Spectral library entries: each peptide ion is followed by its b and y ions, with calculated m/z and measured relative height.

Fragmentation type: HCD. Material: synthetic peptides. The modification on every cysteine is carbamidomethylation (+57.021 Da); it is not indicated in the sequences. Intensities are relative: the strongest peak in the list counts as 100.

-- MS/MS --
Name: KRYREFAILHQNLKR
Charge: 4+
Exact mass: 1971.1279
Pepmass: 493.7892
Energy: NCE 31
Ion m/z;Relative intensity;label
175.119;38;y1
303.214;6;y2
329.703;19;y5 2+
398.233;12;y6 2+
416.298;12;y3
438.919;12;b10 3+
476.262;19;b7 2+
481.605;31;b11 3+
519.620;19;b12 3+
530.341;50;y4
532.804;31;b8 2+
557.314;6;b13 3+
589.346;100;b9 2+
657.875;81;b10 2+
658.399;94;y5

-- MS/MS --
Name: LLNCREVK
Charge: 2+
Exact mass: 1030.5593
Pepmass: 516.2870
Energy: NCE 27
Ion m/z;Relative intensity;label
147.113;36;y1
227.175;26;b2
246.181;51;y2
341.218;4;b3
393.700;7;b6 2+
403.203;35;y6 2+
443.234;4;b7 2+
459.745;48;y7 2+
531.325;5;y4
657.350;3;b5
691.356;15;y5
786.393;64;b6
805.398;100;y6
885.461;46;b7
918.483;15;y7

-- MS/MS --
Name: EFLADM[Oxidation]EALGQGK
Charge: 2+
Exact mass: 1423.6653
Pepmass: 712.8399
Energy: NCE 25
Ion m/z;Relative intensity;label
147.113;4;y1
204.134;36;y2
277.118;67;b2
332.193;10;y3
389.214;62;y4
390.202;27;b3
425.210;4;y8 2+
461.239;6;b4
482.724;8;y9 2+
502.298;32;y5
518.242;18;y10 2+
573.336;26;y6
574.784;65;y11 2+
648.319;7;y12 2+
702.378;24;y7
723.302;3;b6
849.413;29;y8
852.344;3;b7
923.382;7;b8
964.440;82;y9
1035.478;100;y10
1036.466;21;b9
1093.487;2;b10
1148.562;34;y11
1221.546;4;b11

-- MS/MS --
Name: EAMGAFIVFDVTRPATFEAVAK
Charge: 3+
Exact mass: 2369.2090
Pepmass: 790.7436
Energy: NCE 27
Ion m/z;Relative intensity;label
147.113;4;y1
201.087;26;b2
218.150;9;y2
317.218;2;y3
332.127;5;b3
388.255;3;y4
389.149;3;b4
460.186;7;b5
467.256;2;y9 2+
545.306;2;y10 2+
595.830;2;y11 2+
607.254;4;b6
645.364;5;y12 2+
702.878;11;y13 2+
720.339;2;b7
776.412;41;y14 2+
825.946;88;y15 2+
882.488;82;y16 2+
927.466;2;b17 2+
933.504;9;y9
956.022;100;y17 2+
991.541;25;y18 2+
1020.052;70;y19 2+
1085.572;33;y20 2+
1121.090;2;y21 2+
1551.817;1;y14

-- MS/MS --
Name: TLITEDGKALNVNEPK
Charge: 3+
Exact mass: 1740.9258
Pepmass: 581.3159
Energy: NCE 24
Ion m/z;Relative intensity;label
147.113;2;y1
215.139;40;b2
244.166;6;y2
328.223;6;b3
429.271;2;b4
487.251;2;y4
535.304;4;y10 2+
586.320;1;y5
592.817;7;y11 2+
657.338;13;y12 2+
700.362;4;y6
707.862;61;y13 2+
730.362;1;b7
764.404;100;y14 2+
813.446;1;y7
820.946;2;y15 2+
884.484;3;y8

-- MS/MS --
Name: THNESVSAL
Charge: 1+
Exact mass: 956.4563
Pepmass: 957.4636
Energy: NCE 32
Ion m/z;Relative intensity;label
239.114;100;b2
290.171;3;y3
353.157;41;b3
482.199;55;b4
569.231;40;b5
668.300;29;b6
755.332;14;b7
826.369;15;b8
856.416;9;y8

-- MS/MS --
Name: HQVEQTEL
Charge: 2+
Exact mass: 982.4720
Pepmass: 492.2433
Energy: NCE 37
Ion m/z;Relative intensity;label
132.102;52;y1
247.622;4;b4 2+
261.145;2;y2
266.125;100;b2
362.175;2;b6 2+
365.193;66;b3
494.236;84;b4
622.294;32;b5
723.342;10;b6
852.385;4;b7

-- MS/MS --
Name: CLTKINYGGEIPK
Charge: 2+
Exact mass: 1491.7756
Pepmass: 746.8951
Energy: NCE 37
Ion m/z;Relative intensity;label
147.113;25;y1
244.166;100;y2
274.122;22;b2
357.250;6;y3
375.170;21;b3
503.265;5;b4
600.335;5;y6
616.349;10;b5
730.392;6;b6
763.398;4;y7
877.441;8;y8
893.455;3;b7
990.525;9;y9
1007.498;4;b9
1136.541;6;b10
1219.668;4;y11

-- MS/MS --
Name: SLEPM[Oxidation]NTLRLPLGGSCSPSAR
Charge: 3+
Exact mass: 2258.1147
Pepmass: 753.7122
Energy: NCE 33
Ion m/z;Relative intensity;label
175.119;22;y1
201.123;83;b2
215.624;2;y4 2+
246.156;3;y2
330.166;9;b3
333.188;2;y3
382.671;2;y7 2+
430.241;28;y4
517.273;22;y5
529.769;2;b9 2+
544.761;10;y11 2+
677.304;19;y6
679.354;21;y13 2+
735.896;33;y14 2+
764.336;10;y7
786.420;26;y15 2+
821.357;17;y8
843.441;100;y16 2+
878.378;74;y9
916.959;29;y17 2+
965.485;66;y18 2+
991.463;19;y10
1030.007;7;y19 2+
1058.530;7;b9
1088.515;43;y11
1171.614;3;b10
1201.599;10;y12